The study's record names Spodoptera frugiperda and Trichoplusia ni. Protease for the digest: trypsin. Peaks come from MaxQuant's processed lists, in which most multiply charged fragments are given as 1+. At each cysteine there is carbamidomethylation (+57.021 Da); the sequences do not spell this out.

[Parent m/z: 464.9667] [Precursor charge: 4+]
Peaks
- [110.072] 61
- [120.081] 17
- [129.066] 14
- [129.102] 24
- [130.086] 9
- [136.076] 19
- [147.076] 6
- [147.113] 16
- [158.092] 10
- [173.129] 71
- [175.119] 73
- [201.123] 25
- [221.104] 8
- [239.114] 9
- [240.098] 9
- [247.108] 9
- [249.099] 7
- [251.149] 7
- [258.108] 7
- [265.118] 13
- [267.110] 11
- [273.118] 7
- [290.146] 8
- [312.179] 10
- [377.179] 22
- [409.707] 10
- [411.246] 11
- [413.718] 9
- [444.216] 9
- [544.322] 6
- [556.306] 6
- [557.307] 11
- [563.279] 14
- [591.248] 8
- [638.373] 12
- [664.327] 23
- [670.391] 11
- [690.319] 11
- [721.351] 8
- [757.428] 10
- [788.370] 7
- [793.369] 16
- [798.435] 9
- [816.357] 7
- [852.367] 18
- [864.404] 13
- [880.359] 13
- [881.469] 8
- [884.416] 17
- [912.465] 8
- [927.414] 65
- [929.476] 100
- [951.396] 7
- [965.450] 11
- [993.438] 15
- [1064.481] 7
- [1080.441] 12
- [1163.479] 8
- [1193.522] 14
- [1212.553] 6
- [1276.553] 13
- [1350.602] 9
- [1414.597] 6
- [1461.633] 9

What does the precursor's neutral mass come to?
Subtract 1.00728 from the m/z and multiply the result by 4: 1855.838 Da.

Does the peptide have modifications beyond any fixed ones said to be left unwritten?
Yes, report oxidation on M6.

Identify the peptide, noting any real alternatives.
{"ISLEHM(ox)EHAETVSSDR": "near certain, 99%"}

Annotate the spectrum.
110.072: imm(H), 158.092: y1-NH3, 173.129: a2, 175.119: y1, 201.123: b2, 273.118: y2-NH3, 290.146: y2, 377.179: y3, 563.279: y5, 664.327: y6, 793.369: y7, 864.404: y8, 965.450: a8, 993.438: b8, 1064.481: b9, 1193.522: b10, 1276.553: b11-H2O, 1350.602: y12-CH4SO, 1414.597: y12

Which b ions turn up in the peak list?
b2, b8, b9 and b10.

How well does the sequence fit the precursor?
Calc. m/z 464.9665, error +0.4 ppm.